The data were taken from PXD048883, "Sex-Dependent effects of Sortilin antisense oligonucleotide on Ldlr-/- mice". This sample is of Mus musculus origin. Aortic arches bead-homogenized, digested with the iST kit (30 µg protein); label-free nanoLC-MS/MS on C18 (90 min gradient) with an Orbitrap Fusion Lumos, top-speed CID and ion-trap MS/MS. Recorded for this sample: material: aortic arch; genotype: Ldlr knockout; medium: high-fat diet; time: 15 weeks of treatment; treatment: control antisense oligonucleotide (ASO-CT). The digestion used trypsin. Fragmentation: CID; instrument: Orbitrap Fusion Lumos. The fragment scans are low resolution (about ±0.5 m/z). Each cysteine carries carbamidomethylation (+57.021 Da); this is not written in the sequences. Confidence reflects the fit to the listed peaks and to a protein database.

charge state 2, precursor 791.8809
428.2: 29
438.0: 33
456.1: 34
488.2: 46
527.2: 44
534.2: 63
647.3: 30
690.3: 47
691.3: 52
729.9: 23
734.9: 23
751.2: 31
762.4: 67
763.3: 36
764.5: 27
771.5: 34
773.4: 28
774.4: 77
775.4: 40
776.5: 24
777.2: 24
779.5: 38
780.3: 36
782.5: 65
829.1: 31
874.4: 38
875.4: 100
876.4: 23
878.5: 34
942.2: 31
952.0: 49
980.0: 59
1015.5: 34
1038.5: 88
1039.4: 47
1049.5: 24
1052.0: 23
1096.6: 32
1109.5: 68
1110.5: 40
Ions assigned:
534.2,y5
647.3,y6 +L
762.4,y7 +D
875.4,y8 +L
1038.5,y9 +Y
1109.5,y10 +A
1049.5,b9
527.2,b5-H2O
763.3,y7 13C
876.4,y8 13C
1039.4,y9 13C
1110.5,y10 13C
Proposed peptide: ETGWAYLDLSTNGR
Chance of being right: 0.90
Elemental formula: C69H103N19O24
Explained intensity: 38%
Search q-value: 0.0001
Protein: Putative phospholipase B-like 2 (Plbd2, Q3TCN2)
Protein positions: 100-113
Precursor neutral mass: 1581.747 Da
Order not shown by the fragments: E1-W4, S10-R14